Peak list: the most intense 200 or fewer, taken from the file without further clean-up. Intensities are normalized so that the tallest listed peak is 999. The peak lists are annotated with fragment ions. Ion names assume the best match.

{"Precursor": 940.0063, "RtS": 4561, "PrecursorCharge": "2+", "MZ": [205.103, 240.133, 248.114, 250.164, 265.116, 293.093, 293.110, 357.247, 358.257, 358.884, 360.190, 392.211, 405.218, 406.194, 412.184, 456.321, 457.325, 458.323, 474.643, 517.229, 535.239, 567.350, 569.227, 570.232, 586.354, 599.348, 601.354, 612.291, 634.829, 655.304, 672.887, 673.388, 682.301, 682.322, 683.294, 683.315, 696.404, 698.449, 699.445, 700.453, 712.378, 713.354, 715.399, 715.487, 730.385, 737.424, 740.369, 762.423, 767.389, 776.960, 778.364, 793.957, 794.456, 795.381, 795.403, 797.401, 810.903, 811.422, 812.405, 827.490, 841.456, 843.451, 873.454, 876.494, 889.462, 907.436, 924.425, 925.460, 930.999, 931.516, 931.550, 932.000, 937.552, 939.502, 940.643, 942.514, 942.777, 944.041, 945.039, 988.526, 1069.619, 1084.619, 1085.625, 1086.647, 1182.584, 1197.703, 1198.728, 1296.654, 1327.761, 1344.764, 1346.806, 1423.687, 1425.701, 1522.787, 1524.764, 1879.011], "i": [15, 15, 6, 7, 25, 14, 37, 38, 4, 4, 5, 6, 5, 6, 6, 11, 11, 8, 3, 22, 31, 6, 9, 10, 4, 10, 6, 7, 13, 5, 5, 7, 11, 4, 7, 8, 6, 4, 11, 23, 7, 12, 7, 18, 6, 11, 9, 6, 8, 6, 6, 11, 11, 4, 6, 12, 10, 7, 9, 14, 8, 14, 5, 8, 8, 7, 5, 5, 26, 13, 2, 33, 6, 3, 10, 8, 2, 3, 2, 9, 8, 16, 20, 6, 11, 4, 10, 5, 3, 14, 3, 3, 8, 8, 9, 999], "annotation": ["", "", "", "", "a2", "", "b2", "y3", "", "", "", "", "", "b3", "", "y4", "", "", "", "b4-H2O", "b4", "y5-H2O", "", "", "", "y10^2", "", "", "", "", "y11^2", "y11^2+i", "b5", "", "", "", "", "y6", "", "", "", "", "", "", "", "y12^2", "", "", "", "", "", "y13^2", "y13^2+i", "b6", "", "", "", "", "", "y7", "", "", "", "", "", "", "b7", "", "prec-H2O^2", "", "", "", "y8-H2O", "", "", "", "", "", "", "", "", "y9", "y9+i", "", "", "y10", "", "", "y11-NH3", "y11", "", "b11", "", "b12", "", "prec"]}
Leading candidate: EYIEFIEKEIEVPIK 99%
Modified residues: none
Formula: C89H139N17O27
Monoisotopic mass: 1878.0026 Da
Precursor mass error: -2.4 ppm
Share of listed intensity explained: 71%
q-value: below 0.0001
Organism: Flavobacterium johnsoniae
Neutral mass: 1877.998 Da

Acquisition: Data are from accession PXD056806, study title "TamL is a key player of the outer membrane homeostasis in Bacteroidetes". The origin of the sample is Flavobacterium johnsoniae. Sample details: medium: CYE medium. For digestion, trypsin was used. Acquired on timsTOF Pro.